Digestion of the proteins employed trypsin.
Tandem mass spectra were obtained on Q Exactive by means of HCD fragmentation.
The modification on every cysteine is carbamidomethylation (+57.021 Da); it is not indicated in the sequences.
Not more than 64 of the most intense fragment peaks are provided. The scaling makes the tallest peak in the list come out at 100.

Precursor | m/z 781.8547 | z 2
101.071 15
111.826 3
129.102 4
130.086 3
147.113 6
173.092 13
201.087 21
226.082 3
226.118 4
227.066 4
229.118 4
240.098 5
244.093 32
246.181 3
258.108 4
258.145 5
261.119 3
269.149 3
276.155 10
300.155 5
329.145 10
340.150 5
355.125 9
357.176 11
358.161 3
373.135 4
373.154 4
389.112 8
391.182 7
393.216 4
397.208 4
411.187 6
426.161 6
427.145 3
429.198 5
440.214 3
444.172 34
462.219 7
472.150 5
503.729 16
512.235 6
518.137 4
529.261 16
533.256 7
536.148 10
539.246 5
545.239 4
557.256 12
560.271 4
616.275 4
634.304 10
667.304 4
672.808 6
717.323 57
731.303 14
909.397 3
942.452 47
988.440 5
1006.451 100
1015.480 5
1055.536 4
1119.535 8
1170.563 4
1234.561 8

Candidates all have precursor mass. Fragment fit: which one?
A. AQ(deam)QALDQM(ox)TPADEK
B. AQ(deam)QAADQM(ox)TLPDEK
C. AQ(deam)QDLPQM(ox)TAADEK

Choice C, AQ(deam)QDLPQM(ox)TAADEK. Number of matched b and y ions: 7 for A, 6 for B and 16 for C.

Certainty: 99%
Labelled peaks: Q immonium = 101.071, y_1-18 = 129.102, y_1-17 = 130.086, y_1 = 147.113, a_2 = 173.092, b_2 = 201.087, int. PQ = 226.118, int. DL = 229.118, int. QD = 244.093, int. Q(deam)Q = 258.108, y_2-18 = 258.145, y_2 = 276.155, b_3 = 329.145, int. QDL = 357.176, int. Q(deam)QD = 373.135, int. PQM(ox) = 373.154, y_3 = 391.182, b_4-18 = 426.161, b_4-17 = 427.145, b_4 = 444.172, y_4 = 462.219, y_9^2 = 503.729, a_5 = 529.261, y_5 = 533.256, b_5-18 = 539.246, int. PQM(ox)TA = 545.239, b_5 = 557.256, y_10^2 = 560.271, int. PQM(ox)TAA = 616.275, y_6 = 634.304, y_12-18^2 = 672.808, y_8 = 909.397, y_9-64 = 942.452, y_9-18 = 988.440, y_9 = 1006.451, y_10-64 = 1055.536, y_10 = 1119.535, y_11-64 = 1170.563, y_11 = 1234.561